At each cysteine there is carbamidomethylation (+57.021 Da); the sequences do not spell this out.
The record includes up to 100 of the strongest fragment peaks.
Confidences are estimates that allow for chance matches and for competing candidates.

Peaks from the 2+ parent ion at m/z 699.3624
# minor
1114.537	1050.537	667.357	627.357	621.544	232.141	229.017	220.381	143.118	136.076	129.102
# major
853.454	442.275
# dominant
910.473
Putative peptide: GLLGM(ox)GPEGQPLGR
Probability correct: 90%
Other contenders: nothing close
Modifications: oxidation on M5
Molecular formula: C59H100N18O19S
Theoretical neutral mass: 1396.7133 Da
Precursor error: -2.2 ppm
Bonds covered: 6 of 13
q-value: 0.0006
Precursor neutral mass: 1396.710 Da
Cleavage: one end was not made by the enzyme
Stretches of unproven order: G1-L3, G4-M5, P7-E8, G9-Q10, P11-L12, G13-R14
Fragment annotation: y2 (232.141), y4 (442.275), y6 (627.357), y8 (853.454), y9 (910.473), y11 (1114.537), y11-CH4SO (1050.537), a2 (143.118)

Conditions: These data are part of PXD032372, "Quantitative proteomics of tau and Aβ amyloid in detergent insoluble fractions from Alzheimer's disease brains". Biological source: Homo sapiens. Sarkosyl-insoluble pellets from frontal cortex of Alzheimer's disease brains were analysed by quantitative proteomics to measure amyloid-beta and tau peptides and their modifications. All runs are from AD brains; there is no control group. Experimental condition: material: frontal cortex; clinical group: Alzheimer's disease. The enzyme used for digestion was trypsin. The fragmentation method was HCD, and the measurements were made on Orbitrap Eclipse.